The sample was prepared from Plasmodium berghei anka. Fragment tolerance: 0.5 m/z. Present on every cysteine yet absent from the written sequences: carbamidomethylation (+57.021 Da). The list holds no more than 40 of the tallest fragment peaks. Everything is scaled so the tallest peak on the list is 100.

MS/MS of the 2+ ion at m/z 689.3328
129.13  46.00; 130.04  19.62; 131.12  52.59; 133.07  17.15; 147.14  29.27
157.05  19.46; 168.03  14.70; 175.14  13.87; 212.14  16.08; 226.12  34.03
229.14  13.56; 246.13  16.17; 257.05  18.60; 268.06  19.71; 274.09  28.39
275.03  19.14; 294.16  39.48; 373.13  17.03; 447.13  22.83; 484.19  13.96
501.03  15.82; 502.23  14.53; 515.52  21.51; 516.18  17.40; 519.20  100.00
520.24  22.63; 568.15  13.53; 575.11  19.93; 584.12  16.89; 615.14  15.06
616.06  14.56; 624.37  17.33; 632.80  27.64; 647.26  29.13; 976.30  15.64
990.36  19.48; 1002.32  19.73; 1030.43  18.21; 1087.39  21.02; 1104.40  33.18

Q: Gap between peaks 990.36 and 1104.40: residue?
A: Measured gap 114.04 versus residue mass 114.04: a match to asparagine (N).

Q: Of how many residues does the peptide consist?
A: Peptide length = 11 residues.

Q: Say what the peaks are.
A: y1-H2O (129.13) | y1 (147.14) | a2 (246.13) | b2 (274.09) | y2 (294.16) | b4-H2O (484.19) | y4 (519.20) | y4 isotope (520.24) | y10 2+ (632.80) | y5 (647.26) | y8 (990.36) | y9-NH3 (1087.39) | y9 (1104.40)

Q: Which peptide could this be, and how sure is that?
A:
1. LCNNNDKPQFK - 99%

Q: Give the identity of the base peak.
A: The identity of the m/z 519.20 peak is y4: the last 4 residues (PQFK), charge 1+.

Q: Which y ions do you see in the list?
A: y1, y2, y4, y5, y8, y9 and y10.